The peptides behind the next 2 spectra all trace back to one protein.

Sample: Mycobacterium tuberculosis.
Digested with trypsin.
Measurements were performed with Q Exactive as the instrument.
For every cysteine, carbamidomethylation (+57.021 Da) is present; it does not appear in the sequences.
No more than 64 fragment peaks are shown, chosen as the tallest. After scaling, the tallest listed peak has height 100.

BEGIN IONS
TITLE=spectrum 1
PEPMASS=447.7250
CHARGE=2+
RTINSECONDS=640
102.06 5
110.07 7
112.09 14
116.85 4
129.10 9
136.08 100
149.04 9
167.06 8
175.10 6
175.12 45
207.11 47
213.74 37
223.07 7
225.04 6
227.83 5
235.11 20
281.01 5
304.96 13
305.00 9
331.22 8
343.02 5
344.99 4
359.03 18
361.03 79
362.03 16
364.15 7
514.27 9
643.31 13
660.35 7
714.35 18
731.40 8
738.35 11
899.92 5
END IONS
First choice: YAEAERR
Match confidence: 99%
Annotation: 102.06 imm E, 112.09 imm R-17, 136.08 imm Y, 175.12 y1, 207.11 a2, 235.11 b2, 331.22 y2, 364.15 b3, 714.35 y6-17

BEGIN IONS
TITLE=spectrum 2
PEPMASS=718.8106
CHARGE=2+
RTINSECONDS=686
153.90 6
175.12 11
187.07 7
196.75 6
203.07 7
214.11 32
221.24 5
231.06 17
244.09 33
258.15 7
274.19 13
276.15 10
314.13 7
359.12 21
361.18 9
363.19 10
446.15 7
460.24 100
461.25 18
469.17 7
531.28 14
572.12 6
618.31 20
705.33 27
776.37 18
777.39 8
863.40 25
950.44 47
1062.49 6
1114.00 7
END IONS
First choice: GADDQSSASSAPSEK
Match confidence: 99%
Annotation: 187.07 int. AD, 203.07 int. DD-28, 231.06 int. DD, 244.09 b3, 258.15 y2-18, 276.15 y2, 314.13 int. PSE, 359.12 b4, 363.19 y3, 446.15 int. DDQS, 460.24 y4, 469.17 b5-18, 531.28 y5, 618.31 y6, 705.33 y7, 776.37 y8, 863.40 y9, 950.44 y10

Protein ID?
Small ribosomal subunit protein bS1 (rpsA, P9WH43).

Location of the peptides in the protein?
YAEAERR (418-424), GADDQSSASSAPSEK (444-458).

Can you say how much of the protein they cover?
Sequence coverage is 5% (22 of 481 residues).